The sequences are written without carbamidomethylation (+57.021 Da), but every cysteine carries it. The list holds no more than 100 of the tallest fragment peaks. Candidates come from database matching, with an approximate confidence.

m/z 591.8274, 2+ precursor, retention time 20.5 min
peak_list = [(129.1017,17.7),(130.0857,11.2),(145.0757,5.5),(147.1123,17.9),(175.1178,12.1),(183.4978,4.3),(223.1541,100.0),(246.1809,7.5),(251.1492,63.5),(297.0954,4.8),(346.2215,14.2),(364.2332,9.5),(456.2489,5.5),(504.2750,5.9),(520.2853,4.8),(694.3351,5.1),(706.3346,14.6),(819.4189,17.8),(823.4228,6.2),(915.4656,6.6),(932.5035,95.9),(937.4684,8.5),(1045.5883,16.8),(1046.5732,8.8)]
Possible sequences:
- HILIDSSGNVK (prob. 99%)
Molecular formula: C51H87N15O17
Theoretical neutral mass: 1181.6404 Da
Bonds covered: 8 of 10
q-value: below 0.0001
From protein: STE20-related kinase adapter protein strd-1 (strd-1, G5ECN5)
Location: 180-190
Taxon: Caenorhabditis elegans
Marked peaks: 129.1017 = y1-H2O, 130.0857 = y1-NH3, 147.1123 = y1, 223.1541 = a2, 246.1809 = y2, 251.1492 = b2, 346.2215 = b3-H2O, 364.2332 = b3, 504.2750 = y5, 706.3346 = y7, 819.4189 = y8, 823.4228 = b8, 915.4656 = y9-NH3, 932.5035 = y9, 937.4684 = b9, 1045.5883 = y10

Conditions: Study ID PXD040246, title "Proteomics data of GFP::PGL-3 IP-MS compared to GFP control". The sample is from Caenorhabditis elegans. Experimental condition: material: embryos; treatment: heat stress (26 °C); extract: GFP-Trap immunoprecipitation. Proteolysis: trypsin. Instrument: Orbitrap Exploris 480 (fragmentation by HCD).